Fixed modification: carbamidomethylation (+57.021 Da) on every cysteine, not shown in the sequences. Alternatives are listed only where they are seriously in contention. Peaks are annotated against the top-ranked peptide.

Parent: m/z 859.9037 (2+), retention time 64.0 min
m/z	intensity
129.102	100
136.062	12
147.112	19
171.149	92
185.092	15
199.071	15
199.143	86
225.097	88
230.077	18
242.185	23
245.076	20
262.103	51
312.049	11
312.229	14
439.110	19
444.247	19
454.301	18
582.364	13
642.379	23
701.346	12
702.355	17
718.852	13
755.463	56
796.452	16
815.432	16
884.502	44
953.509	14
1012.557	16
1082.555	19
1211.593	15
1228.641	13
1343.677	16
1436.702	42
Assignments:
262.103 → y2 +NE
199.143 → b2 +VV
312.229 → b3 +L
642.379 → b6 +KSD
755.463 → b7 +I
884.502 → b8 +E
1012.557 → b9 +Q
1228.641 → b11 +SE
1343.677 → b12 +D
245.076 → y2-NH3
1082.555 → b10-NH3
1211.593 → b11-NH3
171.149 → a2
230.077 → internal-DN
242.185 → internal-LK
444.247 → internal-LKSD
Possible sequences:
1) VVLKSDIEQSEDNNE | almost certain, 99%
Mods: none
Theoretical neutral mass: 1717.8006 Da
Precursor error: -4.5 ppm
Matched intensity: 54%
Source protein: Ankyrin-2 isoform 2 (ANK2, H9FTB9)
Position in protein: 1870-1884
Observed mass: 1717.793 Da
Stretches of unproven order: K4-D6, S10-E11, N14-E15

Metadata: The study's record names Macaca mulatta and Rattus norvegicus. Cleaved with trypsin. The mass spectrometer used for acquisition was Q Exactive.